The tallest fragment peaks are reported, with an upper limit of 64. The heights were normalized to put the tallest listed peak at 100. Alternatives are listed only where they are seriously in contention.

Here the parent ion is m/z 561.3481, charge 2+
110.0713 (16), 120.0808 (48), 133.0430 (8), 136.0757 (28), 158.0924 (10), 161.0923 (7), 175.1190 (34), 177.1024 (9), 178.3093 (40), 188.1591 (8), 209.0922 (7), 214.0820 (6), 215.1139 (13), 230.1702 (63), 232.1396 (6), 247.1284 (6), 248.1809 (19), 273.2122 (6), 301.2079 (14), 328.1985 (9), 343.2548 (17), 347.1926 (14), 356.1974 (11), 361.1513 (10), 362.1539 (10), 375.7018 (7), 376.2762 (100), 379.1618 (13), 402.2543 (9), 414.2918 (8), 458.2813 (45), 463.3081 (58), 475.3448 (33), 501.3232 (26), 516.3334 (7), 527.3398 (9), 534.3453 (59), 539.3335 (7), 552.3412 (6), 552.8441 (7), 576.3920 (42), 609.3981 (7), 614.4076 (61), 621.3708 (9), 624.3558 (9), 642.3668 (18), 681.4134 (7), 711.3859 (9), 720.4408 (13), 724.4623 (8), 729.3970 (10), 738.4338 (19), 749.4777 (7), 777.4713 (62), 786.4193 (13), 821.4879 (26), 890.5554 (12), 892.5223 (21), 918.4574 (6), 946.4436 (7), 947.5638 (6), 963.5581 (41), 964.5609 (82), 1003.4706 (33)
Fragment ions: 175.12 y1 | 232.14 y2 | 621.37 y5 | 720.44 y6 | 821.49 y7 | 301.21 b1 | 402.25 b2 | 501.32 b3 | 614.41 b4 | 777.47 b5 | 890.56 b6 | 158.09 y1-NH3 | 215.11 y2-NH3 | 328.20 y3-NH3 | 273.21 a1 | 749.48 a5 | 552.34 parent-H2O++ | 136.08 immonium Y | 230.17 whole tag | 552.84 parent-H2O++ 13C
Candidate sequences: {"(tmt)-ATVLYIGR": "99%"}
Modified residues: a TMT 6/10/11-plex tag on the N-terminus
Molecular formula: C49[13C]4H89N12[15N]O13
Calculated monoisotopic mass: 1120.6807 Da
Explained intensity: 31%
Bond coverage: 7 of 7
From protein: AT5g04600/T32M21_200 (T32M21_200, Q9LZ65)
Protein's organism: Arabidopsis thaliana
Neutral mass: 1120.682 Da
Order not fixed by the main ion series: none
Looks chimeric with: (tmt)-LDPSSGC(cam)GFASK(tmt), 3+, precursor 561.97. Ions: 376.28 y1 | 458.28 b2 | 463.31 y2 | 534.35 y3 | 642.37 b4 | 681.41 y4 | 729.40 b5 | 738.43 y5 | 786.42 b6 | 946.44 b7 | 1003.47 b8

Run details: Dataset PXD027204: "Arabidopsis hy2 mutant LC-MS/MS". Taxon: Arabidopsis thaliana. Seedlings lysed in urea/SDS buffer, FASP digestion, TMT6 labelling, offline pre-fractionation on Ultimate 3000, nano-LC-MS/MS on Orbitrap Fusion Lumos with EASY-nLC; Proteome Discoverer 2.1 and Scaffold Q+. Experimental condition: strain: Col-4; material: seedlings; genotype: wild type; medium: half-strength Murashige and Skoog, 1% sucrose, agar; fraction: 5. Proteolysis was carried out with trypsin. Instrument: Orbitrap Fusion Lumos (fragmentation by HCD).